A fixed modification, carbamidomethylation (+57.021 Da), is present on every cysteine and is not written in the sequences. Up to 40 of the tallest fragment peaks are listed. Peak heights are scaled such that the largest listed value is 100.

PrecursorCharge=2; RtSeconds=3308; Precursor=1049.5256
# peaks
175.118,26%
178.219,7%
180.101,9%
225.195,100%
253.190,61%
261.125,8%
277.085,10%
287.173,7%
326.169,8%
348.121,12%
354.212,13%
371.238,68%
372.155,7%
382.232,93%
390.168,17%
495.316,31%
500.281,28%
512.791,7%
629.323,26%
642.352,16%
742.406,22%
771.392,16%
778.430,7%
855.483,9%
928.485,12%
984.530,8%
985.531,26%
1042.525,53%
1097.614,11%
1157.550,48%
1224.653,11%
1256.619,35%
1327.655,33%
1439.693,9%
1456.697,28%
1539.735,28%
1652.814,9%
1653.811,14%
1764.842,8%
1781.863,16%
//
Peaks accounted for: 175.118 = y1, 371.238 = y3, 500.281 = y4, 629.323 = y5, 742.406 = y6, 928.485 = y7, 1042.525 = y8, 1157.550 = y9, 1256.619 = y10, 1327.655 = y11, 1456.697 = y12, 253.190 = b2, 382.232 = b3, 495.316 = b4, 642.352 = b5, 771.392 = b6, 354.212 = y3-NH3, 1539.735 = y13-CH4SO, 1652.814 = y14-CH4SO, 1781.863 = y15-CH4SO, 778.430 = b7-CH4SO, 225.195 = a2, 261.125 = internal LM[Oxidation], 277.085 = internal M[Oxidation]E, 326.169 = internal EPV, 348.121 = internal M[Oxidation]EA, 372.155 = internal ELM[Oxidation]-H2O, 390.168 = internal ELM[Oxidation], 1653.811 = y14-CH4SO iso1
Suggested sequence: [Delta:H(2)C(2)]-IIELM[Oxidation]EAVDNWIEEPVR - 0.85; else anything else - 0.15
Monoisotopic mass: 2097.0452 Da | Cleavages seen: 14 of 16 | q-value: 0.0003 | Protein: Elongation factor Tu (tuf, A5FIJ9) | Protein positions: 189-205 | Protein's organism: Flavobacterium johnsoniae | Precursor neutral mass: 2097.037 Da

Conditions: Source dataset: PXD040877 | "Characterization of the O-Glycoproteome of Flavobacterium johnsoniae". The material is from Flavobacterium johnsoniae UW101. Sample details: strain: UW101; material: soluble fraction; extract: SDS-PAGE gel bands, trypsin digest. The proteins were cleaved with trypsin. The data come from Orbitrap Fusion Lumos.